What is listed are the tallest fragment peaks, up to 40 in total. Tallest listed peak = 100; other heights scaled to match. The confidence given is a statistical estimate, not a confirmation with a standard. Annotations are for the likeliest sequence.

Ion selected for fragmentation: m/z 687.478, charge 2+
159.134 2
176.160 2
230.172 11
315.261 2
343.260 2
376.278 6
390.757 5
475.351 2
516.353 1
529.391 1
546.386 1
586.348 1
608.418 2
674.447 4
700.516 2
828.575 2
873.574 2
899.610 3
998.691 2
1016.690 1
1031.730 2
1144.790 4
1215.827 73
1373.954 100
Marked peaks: 376.278 y1, 475.351 y2, 546.386 y3, 674.447 y5, 516.353 y6 2+, 343.260 b1, 700.516 b2, 828.575 b4, 899.610 b5, 998.691 b6, 315.261 a1, 1373.954 parent, 230.172 intact tag
Best match: (tmt)-LK(tmt)GAAVK(tmt)
Probability: 0.90
Modifications: a TMT 6/10/11-plex tag on the N-terminus, a TMT 6/10/11-plex tag on K2 and a TMT 6/10/11-plex tag on K7
Molecular formula: C55[13C]12H119N12[15N]3O14
Theoretical neutral mass: 1372.9375 Da
Matched intensity: 59%
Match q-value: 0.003
Source protein: Calcium/calmodulin-dependent protein kinase type II subunit alpha (Camk2a, P11798)

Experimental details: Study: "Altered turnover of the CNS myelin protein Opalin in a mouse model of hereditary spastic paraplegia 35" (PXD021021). Source organism: Mus musculus. The sample: material: brain myelin; mixed conditions: wild type and FA2H knockout at 6, 13 and 17 months. Protease for the digest: trypsin. Analysis was carried out on LTQ Orbitrap Velos. Fragment m/z values are singly charged equivalents where a charge could be assigned, and as recorded otherwise.